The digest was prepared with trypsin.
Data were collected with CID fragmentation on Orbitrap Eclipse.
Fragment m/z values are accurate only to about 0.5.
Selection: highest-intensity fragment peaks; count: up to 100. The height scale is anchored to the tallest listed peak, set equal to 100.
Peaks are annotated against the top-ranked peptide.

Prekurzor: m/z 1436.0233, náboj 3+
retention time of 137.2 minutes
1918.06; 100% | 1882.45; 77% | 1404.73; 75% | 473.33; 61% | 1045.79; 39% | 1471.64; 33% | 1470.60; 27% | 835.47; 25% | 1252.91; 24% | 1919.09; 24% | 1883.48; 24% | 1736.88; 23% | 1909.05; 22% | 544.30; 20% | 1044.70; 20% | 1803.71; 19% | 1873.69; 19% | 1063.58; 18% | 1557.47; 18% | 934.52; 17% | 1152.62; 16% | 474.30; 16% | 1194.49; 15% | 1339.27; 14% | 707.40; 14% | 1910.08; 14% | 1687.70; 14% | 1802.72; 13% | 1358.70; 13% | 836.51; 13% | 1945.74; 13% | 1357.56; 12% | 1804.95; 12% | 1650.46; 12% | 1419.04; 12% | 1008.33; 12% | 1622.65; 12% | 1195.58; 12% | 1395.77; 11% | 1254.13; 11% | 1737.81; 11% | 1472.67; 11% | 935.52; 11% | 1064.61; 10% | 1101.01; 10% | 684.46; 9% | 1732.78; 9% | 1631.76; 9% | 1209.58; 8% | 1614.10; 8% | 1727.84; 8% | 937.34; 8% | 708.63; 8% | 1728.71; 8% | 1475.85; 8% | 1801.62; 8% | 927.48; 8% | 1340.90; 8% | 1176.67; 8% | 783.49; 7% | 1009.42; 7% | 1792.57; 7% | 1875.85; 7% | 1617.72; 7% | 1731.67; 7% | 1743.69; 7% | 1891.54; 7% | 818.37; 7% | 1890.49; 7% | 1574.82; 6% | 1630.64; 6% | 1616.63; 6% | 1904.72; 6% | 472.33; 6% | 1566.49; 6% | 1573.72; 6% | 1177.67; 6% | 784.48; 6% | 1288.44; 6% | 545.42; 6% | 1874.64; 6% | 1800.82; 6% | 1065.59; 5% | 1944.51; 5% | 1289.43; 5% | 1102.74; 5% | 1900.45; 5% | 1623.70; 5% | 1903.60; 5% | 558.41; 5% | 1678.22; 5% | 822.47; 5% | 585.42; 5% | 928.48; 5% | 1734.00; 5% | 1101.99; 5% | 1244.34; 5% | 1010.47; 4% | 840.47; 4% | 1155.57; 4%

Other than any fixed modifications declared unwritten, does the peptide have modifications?
Yes, it is modified: a TMT 6/10/11-plex tag on the N-terminus, carbamidomethylation on C12, oxidation on M25 and a TMT 6/10/11-plex tag on K34.

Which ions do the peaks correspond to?
473.33 (y2), 474.30 (y2 13C), 544.30 (y3), 545.42 (y3 13C), 558.41 (b3), 707.40 (y4), 818.37 (y5-17), 822.47 (b5), 835.47 (y5), 836.51 (y5 13C), 934.52 (y6), 935.52 (y6 13C), 937.34 (b6), 1063.58 (y7), 1064.61 (y7 13C), 1176.67 (y8), 1177.67 (y8 13C), 1194.49 (b9), 1195.58 (b9 13C), 1209.58 (y19^2), 1252.91 (y20^2), 1357.56 (b10), 1419.04 (y23^2), 1470.60 (b11), 1573.72 (y11), 1574.82 (y11 13C), 1622.65 (b27^2), 1630.64 (b12), 1731.67 (b13), 1732.78 (b13 13C), 1802.72 (b14)

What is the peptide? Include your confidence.
[TMT6plex]-SIQYTDAGEYIC[Carbamidomethyl]TASNTIGQDSQSM[Oxidation]YLEVQYAPK[TMT6plex]
Assignment confidence: 0.99
Other candidates: n/a

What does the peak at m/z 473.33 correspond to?
The annotation at m/z 473.33 is y2, which stands for the last 2 residues (PK), charge 1+.